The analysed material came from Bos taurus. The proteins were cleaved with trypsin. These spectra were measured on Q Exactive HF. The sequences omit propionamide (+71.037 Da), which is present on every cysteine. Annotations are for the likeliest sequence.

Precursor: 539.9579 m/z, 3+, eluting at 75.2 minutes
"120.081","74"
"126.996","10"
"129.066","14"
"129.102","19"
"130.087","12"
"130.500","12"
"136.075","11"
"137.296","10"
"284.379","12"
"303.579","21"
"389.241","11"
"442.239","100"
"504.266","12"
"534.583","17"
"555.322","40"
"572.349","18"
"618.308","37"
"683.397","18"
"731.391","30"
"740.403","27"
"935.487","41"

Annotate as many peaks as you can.
| m/z | ion |
|---|---|
| 389.241 | y3 +LEK |
| 504.266 | y4 +D |
| 618.308 | y5 +N |
| 731.391 | y6 +L |
| 935.487 | y8 +GF |
| 442.239 | b4 |
| 555.322 | b5 +L |
| 740.403 | b7 +QG |
| 129.102 | y1-18 |
| 130.087 | y1-17 |
| 120.081 | imm. F |

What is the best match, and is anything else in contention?
RGLDLQGFLNDLEK, secure, 99%

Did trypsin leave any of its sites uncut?
1 found, after R1.

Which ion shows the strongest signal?
The peak at m/z 442.239 is assigned to b4, which represents the first 4 residues (RGLD), charge 1+.